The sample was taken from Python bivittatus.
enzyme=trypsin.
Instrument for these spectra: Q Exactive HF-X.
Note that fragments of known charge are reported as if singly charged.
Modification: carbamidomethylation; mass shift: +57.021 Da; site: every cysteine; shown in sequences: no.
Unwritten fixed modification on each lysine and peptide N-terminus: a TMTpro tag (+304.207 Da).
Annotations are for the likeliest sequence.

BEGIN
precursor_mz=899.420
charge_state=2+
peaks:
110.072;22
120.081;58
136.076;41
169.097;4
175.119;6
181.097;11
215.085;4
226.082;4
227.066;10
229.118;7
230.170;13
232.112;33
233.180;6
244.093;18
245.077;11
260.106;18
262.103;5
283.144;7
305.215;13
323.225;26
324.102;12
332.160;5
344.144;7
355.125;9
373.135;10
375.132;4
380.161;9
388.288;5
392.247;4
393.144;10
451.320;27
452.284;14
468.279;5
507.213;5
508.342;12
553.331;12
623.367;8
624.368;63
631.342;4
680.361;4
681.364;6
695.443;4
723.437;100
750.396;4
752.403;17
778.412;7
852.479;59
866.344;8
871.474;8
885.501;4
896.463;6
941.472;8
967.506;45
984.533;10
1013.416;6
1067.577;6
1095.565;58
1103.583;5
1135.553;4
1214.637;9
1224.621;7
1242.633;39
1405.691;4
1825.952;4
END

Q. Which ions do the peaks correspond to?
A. 393.144 y_3 +CVD, 452.284 b_1 +F, 553.331 b_2 +T, 624.368 b_3 +A, 723.437 b_4 +V, 852.479 b_5 +E, 967.506 b_6 +D, 1095.565 b_7 +Q, 1242.633 b_8 +F, 1405.691 b_9 +Y, 375.132 y_3-18, 1224.621 b_8-18, 695.443 a_4, 1067.577 a_7, 1214.637 a_8, 227.066 int. ED-18, 229.118 int. VE, 232.112 int. CV-28, 244.093 int. DQ, 245.077 int. ED, 260.106 int. CV, 324.102 int. YC, 344.144 int. VED, 355.125 int. EDQ-18, 373.135 int. EDQ, 120.081 imm(F), 136.076 imm(Y), 305.215 cleaved tag

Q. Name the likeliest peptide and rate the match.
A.
  FTAVEDQFYCVD - confident

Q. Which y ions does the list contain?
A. y3.

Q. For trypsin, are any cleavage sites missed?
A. Missed cleavages: none.

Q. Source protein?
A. Four and a half LIM domains protein 1 (FHL1, A0A9F2NR56), residues 216 to 227.